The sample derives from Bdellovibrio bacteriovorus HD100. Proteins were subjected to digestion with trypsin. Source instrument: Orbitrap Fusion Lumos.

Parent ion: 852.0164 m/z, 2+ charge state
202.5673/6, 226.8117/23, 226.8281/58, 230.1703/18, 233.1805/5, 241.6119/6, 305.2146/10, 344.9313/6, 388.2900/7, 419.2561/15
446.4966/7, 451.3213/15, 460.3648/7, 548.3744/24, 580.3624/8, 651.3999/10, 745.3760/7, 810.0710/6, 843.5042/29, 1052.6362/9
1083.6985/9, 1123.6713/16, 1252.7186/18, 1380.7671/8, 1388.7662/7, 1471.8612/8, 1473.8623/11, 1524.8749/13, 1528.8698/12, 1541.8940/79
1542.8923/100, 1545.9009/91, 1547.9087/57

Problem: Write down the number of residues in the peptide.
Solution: A total of 7 residues.

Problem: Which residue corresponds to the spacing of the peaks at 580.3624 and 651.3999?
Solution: The spacing comes out at 71.0375. That corresponds to alanine (A), residue mass 71.0371.

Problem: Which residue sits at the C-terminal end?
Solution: That is lysine (K).

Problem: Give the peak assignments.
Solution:
451.32  y1 +K(+304.21)
580.36  y2 +E
651.40  y3 +A
1083.70  y4 +K(+304.21)
419.26  b1 +(+304.21)-N
1052.64  b4 +SNK(+304.21)
1123.67  b5 +A
1252.72  b6 +E
843.50  p-NH3++
305.21  whole tag

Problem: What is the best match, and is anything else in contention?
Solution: (+304.21)-NSNK(+304.21)AEK(+304.21) (very high, 98%)

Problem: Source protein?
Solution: Large ribosomal subunit protein uL3 (rplC, Q6MJ15), residues 73 to 79.

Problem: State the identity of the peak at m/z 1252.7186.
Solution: mz=1252.7186; ion=b6; description=the first 6 residues (NSNKAE), charge 1+